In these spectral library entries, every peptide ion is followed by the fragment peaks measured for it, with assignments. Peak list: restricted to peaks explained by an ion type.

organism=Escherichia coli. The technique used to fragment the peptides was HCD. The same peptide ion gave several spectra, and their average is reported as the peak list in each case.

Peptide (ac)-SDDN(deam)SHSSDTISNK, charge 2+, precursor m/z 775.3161
110.0714 36 Imm-H
129.1023 100 y1-18
130.0862 19 y1-17
147.1127 42 y1
225.0978 20 internal-SH
227.0661 20 b2-18
231.0613 8 internal-DD
244.1289 17 y2-17
261.1555 49 y2
331.1604 10 y3-17
348.1874 92 y3
461.2716 11 y4
494.7384 29 y9^2+
529.2486 9 y10-18^2+
538.2534 48 y10^2+
562.3193 24 y5
586.7611 7 y11-18^2+
595.7663 39 y11^2+
653.2821 19 y12^2+
699.2210 20 b6
710.7960 8 y13^2+
764.3784 22 y7
766.3093 32 precursor-18^2+
851.4098 58 y8
988.3071 25 b9
1071.3507 29 b10-18
1089.3613 30 b10
1184.4325 19 b11-18
1202.4430 13 b11
1271.4683 13 b12-18
1289.4808 6 b12
Confidence: high, 99%